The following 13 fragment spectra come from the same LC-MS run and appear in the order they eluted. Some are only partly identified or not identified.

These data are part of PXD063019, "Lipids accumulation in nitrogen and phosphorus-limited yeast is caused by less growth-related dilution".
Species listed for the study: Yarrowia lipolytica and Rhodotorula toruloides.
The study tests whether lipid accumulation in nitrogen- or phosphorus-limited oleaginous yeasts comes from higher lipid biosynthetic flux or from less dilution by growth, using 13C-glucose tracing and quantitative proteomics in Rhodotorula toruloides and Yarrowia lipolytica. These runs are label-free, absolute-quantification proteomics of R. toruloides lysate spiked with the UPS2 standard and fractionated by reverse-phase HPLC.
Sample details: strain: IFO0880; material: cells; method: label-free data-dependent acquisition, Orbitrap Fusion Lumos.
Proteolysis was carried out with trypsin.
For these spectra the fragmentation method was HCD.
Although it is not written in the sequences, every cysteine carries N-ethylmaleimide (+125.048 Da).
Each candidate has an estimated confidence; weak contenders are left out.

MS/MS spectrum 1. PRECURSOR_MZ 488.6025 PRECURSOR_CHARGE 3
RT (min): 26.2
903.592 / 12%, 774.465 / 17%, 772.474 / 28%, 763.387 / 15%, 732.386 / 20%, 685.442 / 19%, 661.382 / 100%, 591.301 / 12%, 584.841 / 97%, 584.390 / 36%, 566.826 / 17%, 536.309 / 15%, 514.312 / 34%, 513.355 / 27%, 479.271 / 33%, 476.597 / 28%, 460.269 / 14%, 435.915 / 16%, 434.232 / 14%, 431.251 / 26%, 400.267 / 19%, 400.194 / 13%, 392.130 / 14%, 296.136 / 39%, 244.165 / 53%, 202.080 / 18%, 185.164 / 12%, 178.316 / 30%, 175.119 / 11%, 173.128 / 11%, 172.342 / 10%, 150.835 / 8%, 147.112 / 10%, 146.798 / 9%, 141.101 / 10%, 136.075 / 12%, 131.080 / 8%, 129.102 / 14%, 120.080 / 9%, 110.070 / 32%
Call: TGHPPTTSTAIRPK [very high]
Matched peaks: 110.070 [imm(H)], 129.102 [y1-H2O], 131.080 [a2], 147.112 [y1], 244.165 [y2], 296.136 [b3], 400.267 [y3], 435.915 [y12³⁺], 479.271 [y9-NH3²⁺], 513.355 [y4], 536.309 [y10²⁺], 584.390 [y5], 584.841 [y11²⁺], 685.442 [y6], 772.474 [y7]

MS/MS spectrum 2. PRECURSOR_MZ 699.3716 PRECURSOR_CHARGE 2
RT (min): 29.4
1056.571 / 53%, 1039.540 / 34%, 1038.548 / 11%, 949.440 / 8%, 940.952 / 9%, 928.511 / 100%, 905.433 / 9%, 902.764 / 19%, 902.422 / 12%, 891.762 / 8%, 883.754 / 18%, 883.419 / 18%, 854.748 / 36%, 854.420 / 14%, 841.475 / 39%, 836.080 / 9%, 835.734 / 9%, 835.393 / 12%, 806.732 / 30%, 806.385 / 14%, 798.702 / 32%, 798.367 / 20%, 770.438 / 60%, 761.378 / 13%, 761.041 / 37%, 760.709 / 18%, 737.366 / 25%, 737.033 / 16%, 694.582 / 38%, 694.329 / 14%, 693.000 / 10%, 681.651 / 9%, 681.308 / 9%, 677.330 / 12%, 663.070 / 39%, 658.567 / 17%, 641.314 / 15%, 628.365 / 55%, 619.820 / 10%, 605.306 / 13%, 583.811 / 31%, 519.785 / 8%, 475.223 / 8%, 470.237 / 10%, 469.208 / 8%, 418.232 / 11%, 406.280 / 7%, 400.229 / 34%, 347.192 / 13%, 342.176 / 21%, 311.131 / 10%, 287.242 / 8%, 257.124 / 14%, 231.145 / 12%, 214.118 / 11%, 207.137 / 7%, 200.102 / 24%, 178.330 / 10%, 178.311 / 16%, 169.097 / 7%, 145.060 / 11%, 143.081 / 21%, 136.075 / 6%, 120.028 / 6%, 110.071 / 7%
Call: AAAQQSAAAPLAAQ[Deamidated]K [very high]
Matched peaks: 143.081 [b2], 214.118 [b3], 342.176 [b4], 347.192 [y3], 418.232 [y4], 470.237 [b5], 519.785 [y11-H2O²⁺], 583.811 [y12-H2O²⁺], 619.820 [y13-NH3²⁺], 628.365 [y6], 770.438 [y8], 841.475 [y9], 928.511 [y10], 1038.548 [y11-H2O], 1039.540 [y11-NH3], 1056.571 [y11]

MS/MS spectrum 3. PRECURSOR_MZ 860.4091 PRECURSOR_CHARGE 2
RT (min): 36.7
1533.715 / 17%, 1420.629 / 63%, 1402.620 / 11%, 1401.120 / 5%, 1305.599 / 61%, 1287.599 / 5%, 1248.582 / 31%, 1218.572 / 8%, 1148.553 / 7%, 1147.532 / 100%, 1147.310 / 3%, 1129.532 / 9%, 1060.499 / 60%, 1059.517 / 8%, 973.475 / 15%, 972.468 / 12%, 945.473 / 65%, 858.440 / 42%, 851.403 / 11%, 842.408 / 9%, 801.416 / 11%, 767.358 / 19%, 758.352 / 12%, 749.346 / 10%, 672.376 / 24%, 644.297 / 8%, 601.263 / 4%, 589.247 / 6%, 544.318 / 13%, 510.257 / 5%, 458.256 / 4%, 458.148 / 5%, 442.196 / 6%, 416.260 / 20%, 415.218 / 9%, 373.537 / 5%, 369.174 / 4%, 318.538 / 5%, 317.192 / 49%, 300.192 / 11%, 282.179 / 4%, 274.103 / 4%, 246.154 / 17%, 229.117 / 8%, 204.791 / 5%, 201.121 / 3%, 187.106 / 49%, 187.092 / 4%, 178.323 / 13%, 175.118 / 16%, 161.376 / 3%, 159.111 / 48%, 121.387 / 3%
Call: SVLDGTSDSGEQQVAAR [very high]
Matched peaks: 159.111 [a2], 175.118 [y1], 187.106 [b2], 201.121 [internal-LD-CO], 229.117 [internal-LD], 246.154 [y2], 274.103 [internal-DGT], 282.179 [b3-H2O], 300.192 [b3], 317.192 [y3], 415.218 [b4], 416.260 [y4], 544.318 [y5], 644.297 [y13-H2O²⁺], 672.376 [y6], 758.352 [y15-H2O²⁺], 767.358 [y15²⁺], 801.416 [y7], 851.403 [precursor-H2O²⁺], 858.440 [y8], 945.473 [y9], 1060.499 [y10], 1129.532 [y11-H2O], 1147.532 [y11], 1248.582 [y12], 1287.599 [y13-H2O], 1305.599 [y13], 1402.620 [y14-H2O], 1420.629 [y14], 1533.715 [y15]

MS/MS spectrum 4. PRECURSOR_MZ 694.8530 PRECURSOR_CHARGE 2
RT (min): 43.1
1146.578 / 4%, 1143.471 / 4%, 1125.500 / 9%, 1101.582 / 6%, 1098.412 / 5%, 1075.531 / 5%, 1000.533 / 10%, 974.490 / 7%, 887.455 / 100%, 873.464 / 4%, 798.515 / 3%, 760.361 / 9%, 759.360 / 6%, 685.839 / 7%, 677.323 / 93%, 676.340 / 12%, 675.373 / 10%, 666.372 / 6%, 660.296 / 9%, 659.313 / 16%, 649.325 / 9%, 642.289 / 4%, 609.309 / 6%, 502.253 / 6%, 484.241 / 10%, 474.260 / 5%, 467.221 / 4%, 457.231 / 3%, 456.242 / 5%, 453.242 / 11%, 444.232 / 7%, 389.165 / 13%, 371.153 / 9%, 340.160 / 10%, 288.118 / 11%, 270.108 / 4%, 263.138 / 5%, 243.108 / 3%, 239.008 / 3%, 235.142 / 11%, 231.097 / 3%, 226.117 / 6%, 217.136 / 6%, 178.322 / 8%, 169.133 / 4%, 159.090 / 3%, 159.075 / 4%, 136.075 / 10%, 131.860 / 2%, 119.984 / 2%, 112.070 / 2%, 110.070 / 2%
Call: TGETLPDSGRVEK [high]
Matched peaks: 159.075 [b2], 270.108 [b3-H2O], 288.118 [b3], 371.153 [b4-H2O], 389.165 [b4], 444.232 [y8²⁺], 484.241 [b5-H2O], 502.253 [b5], 675.373 [y6], 685.839 [precursor-H2O²⁺], 887.455 [y8], 1000.533 [y9], 1101.582 [y10]

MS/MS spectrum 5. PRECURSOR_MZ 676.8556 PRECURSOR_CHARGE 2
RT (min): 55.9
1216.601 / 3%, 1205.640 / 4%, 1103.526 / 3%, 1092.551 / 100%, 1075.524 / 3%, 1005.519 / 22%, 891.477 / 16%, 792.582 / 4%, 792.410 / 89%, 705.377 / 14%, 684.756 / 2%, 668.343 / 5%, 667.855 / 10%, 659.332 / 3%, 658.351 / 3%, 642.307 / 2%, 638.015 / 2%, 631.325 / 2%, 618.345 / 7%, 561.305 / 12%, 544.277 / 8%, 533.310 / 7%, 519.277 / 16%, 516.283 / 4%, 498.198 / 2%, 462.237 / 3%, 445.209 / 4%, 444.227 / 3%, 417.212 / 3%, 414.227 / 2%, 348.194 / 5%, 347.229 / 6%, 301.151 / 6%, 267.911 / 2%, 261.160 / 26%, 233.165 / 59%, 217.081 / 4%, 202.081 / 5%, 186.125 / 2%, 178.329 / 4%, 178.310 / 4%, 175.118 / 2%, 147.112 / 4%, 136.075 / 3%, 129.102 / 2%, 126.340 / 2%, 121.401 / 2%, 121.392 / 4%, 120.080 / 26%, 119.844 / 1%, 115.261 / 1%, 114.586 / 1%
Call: FLSNVSSVGDSLK [very high]
Matched peaks: 120.080 [imm(F)], 129.102 [y1-H2O], 147.112 [y1], 202.081 [internal-SN], 233.165 [a2], 261.160 [b2], 301.151 [internal-SNV], 347.229 [y3], 348.194 [b3], 444.227 [b4-H2O], 445.209 [b4-NH3], 462.237 [b4], 519.277 [y5], 533.310 [a5], 544.277 [b5-NH3], 561.305 [b5], 618.345 [y6], 667.855 [precursor-H2O²⁺], 668.343 [precursor-NH3²⁺], 705.377 [y7], 792.410 [y8], 891.477 [y9], 1005.519 [y10], 1092.551 [y11], 1205.640 [y12]

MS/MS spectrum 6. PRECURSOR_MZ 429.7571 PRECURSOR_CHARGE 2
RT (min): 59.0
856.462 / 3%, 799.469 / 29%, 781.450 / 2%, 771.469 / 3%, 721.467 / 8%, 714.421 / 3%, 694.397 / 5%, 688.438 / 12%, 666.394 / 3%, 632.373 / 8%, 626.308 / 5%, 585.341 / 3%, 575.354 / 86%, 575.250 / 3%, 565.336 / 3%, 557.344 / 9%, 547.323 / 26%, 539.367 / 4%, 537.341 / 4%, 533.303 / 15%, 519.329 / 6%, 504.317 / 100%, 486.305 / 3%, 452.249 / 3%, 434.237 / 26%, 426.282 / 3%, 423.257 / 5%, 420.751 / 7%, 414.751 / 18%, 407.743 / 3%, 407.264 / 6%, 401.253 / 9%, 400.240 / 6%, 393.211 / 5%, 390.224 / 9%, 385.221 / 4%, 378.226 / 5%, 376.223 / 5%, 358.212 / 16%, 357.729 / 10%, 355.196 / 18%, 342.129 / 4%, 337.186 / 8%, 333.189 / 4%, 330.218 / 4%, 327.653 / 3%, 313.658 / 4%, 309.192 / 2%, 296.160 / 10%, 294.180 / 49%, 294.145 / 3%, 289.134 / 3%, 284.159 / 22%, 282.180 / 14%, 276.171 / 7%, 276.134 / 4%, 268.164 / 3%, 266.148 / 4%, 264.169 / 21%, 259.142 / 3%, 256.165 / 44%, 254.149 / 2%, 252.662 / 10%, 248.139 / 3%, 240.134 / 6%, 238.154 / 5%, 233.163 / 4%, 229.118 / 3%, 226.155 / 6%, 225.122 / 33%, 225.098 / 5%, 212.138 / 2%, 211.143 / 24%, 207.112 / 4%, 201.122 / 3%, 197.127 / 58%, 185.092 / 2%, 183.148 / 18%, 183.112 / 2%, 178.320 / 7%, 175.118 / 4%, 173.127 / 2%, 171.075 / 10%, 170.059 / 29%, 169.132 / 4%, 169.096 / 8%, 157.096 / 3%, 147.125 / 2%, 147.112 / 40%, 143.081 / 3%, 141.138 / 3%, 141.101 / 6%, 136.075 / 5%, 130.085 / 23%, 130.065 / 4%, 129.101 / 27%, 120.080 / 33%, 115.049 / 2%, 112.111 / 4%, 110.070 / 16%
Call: ST[Dehydrated]LAPLFK [moderate]; or S[Dehydrated]TLAPLFK [very low]
The site of the modification is ambiguous.
Matched peaks under the best match: 120.080 [imm(F)], 129.101 [y1-H2O], 130.085 [y1-NH3], 141.101 [internal-AP-CO], 143.081 [a2], 147.112 [y1], 169.096 [internal-AP], 169.132 [internal-T[Dehydrated]L-CO], 171.075 [b2], 183.148 [internal-PL-CO], 197.127 [internal-T[Dehydrated]L], 211.143 [internal-PL], 252.662 [y4²⁺], 256.165 [a3], 266.148 [b3-H2O], 268.164 [internal-T[Dehydrated]LA], 276.171 [y2-H2O], 282.180 [internal-LAP], 284.159 [b3], 294.180 [y2], 337.186 [b4-H2O], 355.196 [b4], 358.212 [internal-PLF], 407.264 [y3], 420.751 [precursor-H2O²⁺], 434.237 [b5-H2O], 452.249 [b5], 486.305 [y4-H2O], 504.317 [y4], 537.341 [a6], 547.323 [b6-H2O], 565.336 [b6], 575.354 [y5], 688.438 [y6], 694.397 [b7-H2O], 771.469 [y7]

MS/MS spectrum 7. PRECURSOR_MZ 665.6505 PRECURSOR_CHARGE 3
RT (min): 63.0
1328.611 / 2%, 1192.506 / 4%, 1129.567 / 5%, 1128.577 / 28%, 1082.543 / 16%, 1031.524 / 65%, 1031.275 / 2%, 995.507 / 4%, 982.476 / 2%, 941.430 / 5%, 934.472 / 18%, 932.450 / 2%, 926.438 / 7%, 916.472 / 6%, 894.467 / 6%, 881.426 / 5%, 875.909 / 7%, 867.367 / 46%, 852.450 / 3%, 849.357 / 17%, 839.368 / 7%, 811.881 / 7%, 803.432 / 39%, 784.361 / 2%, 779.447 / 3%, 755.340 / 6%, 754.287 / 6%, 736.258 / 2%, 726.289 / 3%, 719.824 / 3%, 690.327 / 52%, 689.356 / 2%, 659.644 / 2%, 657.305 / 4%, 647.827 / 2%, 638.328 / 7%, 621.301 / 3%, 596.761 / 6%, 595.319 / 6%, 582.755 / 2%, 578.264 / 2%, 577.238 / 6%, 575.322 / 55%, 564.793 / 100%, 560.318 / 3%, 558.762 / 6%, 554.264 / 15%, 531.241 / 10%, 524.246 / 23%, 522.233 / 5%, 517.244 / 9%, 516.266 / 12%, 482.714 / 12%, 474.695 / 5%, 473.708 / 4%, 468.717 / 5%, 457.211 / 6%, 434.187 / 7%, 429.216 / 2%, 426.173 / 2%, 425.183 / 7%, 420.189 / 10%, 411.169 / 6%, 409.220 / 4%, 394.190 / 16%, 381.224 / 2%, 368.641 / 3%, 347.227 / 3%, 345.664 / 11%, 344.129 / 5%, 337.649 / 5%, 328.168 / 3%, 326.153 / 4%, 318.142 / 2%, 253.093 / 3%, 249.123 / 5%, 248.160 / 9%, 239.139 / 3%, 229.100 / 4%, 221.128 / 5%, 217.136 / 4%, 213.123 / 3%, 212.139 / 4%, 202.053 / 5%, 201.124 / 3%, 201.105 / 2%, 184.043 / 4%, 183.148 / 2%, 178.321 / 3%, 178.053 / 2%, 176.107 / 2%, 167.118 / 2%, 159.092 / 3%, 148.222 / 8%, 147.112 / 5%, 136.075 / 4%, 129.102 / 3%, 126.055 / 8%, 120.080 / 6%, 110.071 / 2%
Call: ISAHDPCP[Oxidation]PMLDPMVTK at M+2 [low]; or ISAHDP[Oxidation]CPPMLDPMVTK at M+2 [very low]
The site of the modification is ambiguous.
Matched peaks under the best match: 110.071 [imm(H)], 129.102 [y1-H2O], 147.112 [y1], 201.124 [b2], 248.160 [y2], 328.168 [internal-PMV], 344.129 [internal-DPM], 347.227 [y3], 381.224 [a4], 409.220 [b4], 425.183 [b7²⁺], 429.216 [internal-PMVT], 457.211 [internal-PMLD], 516.266 [y9²⁺], 524.246 [b5], 554.264 [internal-PMLDP], 575.322 [y5], 621.301 [b6], 803.432 [y7], 849.357 [b7], 916.472 [y8-H2O], 934.472 [y8], 1031.524 [y9]

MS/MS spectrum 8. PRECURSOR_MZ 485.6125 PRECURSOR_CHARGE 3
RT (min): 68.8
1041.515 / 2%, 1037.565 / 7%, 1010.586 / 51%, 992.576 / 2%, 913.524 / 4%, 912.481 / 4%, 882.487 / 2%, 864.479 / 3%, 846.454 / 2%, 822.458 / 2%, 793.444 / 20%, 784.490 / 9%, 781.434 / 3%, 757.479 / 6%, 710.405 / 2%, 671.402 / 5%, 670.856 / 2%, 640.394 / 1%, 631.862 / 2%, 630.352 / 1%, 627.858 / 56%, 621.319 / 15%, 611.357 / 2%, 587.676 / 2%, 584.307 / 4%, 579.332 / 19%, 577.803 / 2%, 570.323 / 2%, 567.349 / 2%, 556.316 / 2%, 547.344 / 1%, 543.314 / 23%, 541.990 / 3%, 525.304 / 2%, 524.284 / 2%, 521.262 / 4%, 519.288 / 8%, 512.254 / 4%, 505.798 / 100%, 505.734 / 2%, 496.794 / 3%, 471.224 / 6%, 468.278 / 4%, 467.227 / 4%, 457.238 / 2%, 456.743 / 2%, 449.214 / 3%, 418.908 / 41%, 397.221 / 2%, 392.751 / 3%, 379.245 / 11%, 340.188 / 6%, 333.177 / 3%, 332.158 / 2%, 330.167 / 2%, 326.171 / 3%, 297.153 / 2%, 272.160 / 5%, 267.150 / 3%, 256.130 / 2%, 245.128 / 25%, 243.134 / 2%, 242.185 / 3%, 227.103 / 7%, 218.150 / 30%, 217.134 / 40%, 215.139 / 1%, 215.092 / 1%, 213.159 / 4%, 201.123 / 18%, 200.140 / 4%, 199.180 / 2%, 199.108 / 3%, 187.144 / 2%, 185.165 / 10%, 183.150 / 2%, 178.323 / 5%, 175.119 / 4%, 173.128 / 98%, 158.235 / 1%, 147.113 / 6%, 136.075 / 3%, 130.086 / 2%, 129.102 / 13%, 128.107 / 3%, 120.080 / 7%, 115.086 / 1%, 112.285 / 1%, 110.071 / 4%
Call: SLPFPELKPIDAK [very high]
Matched peaks: 120.080 [imm(F)], 129.102 [y1-H2O], 130.086 [y1-NH3], 147.113 [y1], 173.128 [a2], 199.108 [internal-PE-CO], 200.140 [y2-H2O], 201.123 [b2], 215.139 [internal-EL-CO], 217.134 [internal-PF-CO], 218.150 [y2], 227.103 [internal-PE], 242.185 [internal-LK], 243.134 [internal-EL], 245.128 [internal-PF], 272.160 [y5²⁺], 326.171 [internal-PID], 333.177 [y3], 340.188 [internal-PEL], 392.751 [y7²⁺], 418.908 [y11³⁺], 468.278 [internal-PELK], 471.224 [internal-PFPE], 496.794 [y9-H2O²⁺], 505.798 [y9²⁺], 524.284 [b5-H2O], 525.304 [y5-H2O], 543.314 [y5], 570.323 [y10-H2O²⁺], 579.332 [y10²⁺], 584.307 [internal-PFPEL], 627.858 [y11²⁺], 671.402 [y6], 784.490 [y7], 992.576 [y9-H2O], 1010.586 [y9]

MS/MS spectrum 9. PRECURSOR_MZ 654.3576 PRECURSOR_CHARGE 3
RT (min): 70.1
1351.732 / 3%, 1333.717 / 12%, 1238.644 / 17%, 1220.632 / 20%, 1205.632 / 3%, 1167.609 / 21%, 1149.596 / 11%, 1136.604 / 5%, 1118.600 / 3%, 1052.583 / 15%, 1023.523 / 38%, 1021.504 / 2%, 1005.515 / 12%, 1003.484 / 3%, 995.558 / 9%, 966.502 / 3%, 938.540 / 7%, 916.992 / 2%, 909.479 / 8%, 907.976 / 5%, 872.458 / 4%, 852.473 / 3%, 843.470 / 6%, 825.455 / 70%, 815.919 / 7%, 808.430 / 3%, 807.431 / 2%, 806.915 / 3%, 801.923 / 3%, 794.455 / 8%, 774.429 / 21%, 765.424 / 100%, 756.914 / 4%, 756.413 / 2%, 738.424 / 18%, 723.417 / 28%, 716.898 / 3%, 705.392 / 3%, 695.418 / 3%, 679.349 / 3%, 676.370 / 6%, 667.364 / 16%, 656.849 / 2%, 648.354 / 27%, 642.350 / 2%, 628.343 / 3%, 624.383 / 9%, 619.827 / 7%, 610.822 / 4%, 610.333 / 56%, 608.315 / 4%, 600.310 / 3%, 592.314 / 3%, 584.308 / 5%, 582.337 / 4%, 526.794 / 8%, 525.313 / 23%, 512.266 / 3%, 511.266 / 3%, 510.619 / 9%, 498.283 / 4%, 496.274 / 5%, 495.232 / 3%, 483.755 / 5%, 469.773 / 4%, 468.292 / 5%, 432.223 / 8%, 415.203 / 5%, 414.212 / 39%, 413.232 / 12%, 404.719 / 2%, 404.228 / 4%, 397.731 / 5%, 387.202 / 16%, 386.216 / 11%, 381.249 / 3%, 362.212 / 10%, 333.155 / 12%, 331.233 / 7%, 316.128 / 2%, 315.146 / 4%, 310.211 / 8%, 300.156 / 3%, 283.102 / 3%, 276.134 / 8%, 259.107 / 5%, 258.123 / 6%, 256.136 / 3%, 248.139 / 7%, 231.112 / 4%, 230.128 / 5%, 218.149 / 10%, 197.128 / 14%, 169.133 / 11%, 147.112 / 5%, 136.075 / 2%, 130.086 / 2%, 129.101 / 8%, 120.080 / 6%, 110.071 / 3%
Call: not identified

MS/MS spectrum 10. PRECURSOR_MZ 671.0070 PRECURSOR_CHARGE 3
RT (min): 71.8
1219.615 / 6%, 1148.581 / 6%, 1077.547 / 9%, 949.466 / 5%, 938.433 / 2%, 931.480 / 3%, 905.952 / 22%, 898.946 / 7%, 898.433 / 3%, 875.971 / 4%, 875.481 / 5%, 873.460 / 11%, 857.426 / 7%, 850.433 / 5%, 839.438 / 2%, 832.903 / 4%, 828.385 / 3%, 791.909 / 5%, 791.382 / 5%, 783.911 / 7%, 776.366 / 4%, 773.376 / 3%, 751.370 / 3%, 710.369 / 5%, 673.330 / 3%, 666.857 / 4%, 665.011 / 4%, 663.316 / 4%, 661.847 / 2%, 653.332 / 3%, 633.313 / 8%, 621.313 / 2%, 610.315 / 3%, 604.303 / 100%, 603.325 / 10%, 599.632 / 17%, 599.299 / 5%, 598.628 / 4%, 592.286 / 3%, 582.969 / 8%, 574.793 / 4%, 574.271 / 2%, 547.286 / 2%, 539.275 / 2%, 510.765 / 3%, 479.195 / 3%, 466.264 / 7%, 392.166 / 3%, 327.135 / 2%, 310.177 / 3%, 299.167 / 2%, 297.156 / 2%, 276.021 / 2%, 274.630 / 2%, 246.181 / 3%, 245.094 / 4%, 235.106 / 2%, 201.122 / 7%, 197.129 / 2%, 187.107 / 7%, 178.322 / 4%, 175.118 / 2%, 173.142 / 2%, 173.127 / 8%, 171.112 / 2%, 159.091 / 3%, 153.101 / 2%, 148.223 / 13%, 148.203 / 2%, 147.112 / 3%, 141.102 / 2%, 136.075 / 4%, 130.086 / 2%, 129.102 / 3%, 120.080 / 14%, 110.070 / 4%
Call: ISPM[Oxidation]FSIAAGFGNVHGVYK [very high]
Matched peaks: 110.070 [imm(H)], 120.080 [imm(F)], 129.102 [y1-H2O], 130.086 [y1-NH3], 136.075 [imm(Y)], 147.112 [y1], 173.127 [a2], 201.122 [b2], 310.177 [y2], 392.166 [internal-PM[Oxidation]F], 466.264 [y4], 479.195 [internal-SPM[Oxidation]F], 510.765 [y9²⁺], 539.275 [y10²⁺], 574.271 [b5-H2O], 574.793 [y11²⁺], 592.286 [b5], 603.325 [y5], 604.303 [y17³⁺], 610.315 [y12²⁺], 633.313 [y18³⁺], 663.316 [internal-PM[Oxidation]FSIA], 665.011 [precursor-H2O³⁺], 666.857 [y13²⁺], 710.369 [y14²⁺], 773.376 [b15²⁺], 783.911 [y15²⁺], 857.426 [y16²⁺], 873.460 [y8], 905.952 [y17²⁺], 949.466 [y18²⁺], 1077.547 [y10], 1148.581 [y11], 1219.615 [y12]

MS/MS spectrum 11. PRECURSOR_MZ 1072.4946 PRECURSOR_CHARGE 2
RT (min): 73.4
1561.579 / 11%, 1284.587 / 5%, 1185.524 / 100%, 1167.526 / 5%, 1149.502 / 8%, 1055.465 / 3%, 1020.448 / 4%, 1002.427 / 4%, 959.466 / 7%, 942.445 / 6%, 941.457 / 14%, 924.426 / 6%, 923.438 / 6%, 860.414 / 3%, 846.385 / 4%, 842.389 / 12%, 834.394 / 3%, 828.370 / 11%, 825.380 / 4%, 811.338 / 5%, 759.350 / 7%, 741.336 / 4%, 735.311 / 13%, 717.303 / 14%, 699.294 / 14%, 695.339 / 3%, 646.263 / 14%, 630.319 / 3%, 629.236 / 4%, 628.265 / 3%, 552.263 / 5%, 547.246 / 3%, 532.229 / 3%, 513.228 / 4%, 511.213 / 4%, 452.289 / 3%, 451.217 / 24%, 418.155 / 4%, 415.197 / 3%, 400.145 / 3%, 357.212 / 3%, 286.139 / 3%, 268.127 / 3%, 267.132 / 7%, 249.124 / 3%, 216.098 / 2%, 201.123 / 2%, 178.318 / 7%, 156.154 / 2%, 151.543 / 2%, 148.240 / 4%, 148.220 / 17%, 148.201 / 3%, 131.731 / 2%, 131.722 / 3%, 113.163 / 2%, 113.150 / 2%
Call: NTDSLDITVPSSSSTSTPSTF [high]
Matched peaks: 201.123 [internal-SL], 216.098 [b2], 249.124 [y2-H2O], 267.132 [y2], 268.127 [internal-STP-H2O], 286.139 [internal-STP], 400.145 [b4-H2O], 418.155 [b4], 451.217 [y4], 513.228 [b5-H2O], 552.263 [y5], 628.265 [b6-H2O], 629.236 [b6-NH3], 646.263 [b6], 741.336 [b7-H2O], 759.350 [b7], 842.389 [b8-H2O], 860.414 [b8], 941.457 [b9-H2O], 942.445 [b9-NH3], 959.466 [b9], 1167.526 [y12-H2O], 1185.524 [y12], 1284.587 [y13]

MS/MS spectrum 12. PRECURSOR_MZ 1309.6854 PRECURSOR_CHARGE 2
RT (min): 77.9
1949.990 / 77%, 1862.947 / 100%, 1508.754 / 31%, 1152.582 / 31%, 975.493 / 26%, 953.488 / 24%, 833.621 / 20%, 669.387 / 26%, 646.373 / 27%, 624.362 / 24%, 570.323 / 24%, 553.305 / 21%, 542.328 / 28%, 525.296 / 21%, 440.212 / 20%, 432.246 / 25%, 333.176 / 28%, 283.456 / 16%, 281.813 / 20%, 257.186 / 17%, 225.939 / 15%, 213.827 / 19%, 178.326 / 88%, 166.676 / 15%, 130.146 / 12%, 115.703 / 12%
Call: LATGNLVSPSGLDLQQASGYTIVGEK [high]
Matched peaks: 333.176 [y3], 432.246 [y4], 440.212 [b5-NH3], 542.328 [a6], 553.305 [b6-NH3], 570.323 [b6], 646.373 [y6], 669.387 [b7], 953.488 [y9], 975.493 [y19²⁺], 1152.582 [y11], 1508.754 [y14], 1862.947 [y18], 1949.990 [y19]

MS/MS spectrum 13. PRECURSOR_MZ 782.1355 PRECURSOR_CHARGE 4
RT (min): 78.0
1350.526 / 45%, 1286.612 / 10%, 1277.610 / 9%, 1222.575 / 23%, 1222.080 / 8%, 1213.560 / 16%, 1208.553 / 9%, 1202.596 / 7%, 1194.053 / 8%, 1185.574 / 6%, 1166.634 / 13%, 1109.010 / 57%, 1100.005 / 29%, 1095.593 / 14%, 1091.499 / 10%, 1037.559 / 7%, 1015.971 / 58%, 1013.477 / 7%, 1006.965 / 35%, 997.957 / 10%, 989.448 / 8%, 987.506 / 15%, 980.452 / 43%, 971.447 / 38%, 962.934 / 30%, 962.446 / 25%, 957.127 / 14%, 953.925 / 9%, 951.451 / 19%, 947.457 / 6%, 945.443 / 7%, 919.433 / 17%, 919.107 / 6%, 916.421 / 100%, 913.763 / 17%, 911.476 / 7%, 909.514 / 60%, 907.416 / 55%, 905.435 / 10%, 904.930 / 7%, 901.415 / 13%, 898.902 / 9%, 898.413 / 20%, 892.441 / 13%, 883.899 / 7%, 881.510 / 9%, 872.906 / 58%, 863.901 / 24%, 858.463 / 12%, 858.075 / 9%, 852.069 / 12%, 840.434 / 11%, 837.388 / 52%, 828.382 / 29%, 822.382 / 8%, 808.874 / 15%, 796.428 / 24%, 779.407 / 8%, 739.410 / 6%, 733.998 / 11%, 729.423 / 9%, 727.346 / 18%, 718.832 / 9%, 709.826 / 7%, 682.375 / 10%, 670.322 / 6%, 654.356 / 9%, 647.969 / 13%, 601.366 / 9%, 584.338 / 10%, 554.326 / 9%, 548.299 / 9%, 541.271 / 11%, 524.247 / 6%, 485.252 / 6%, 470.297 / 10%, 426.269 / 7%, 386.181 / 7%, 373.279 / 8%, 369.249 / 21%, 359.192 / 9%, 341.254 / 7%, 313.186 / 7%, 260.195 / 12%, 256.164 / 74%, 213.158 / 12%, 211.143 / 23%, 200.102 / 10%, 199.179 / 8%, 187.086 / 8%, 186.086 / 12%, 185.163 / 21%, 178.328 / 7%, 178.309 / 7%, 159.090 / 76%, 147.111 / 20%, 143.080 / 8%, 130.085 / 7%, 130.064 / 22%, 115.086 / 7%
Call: unidentified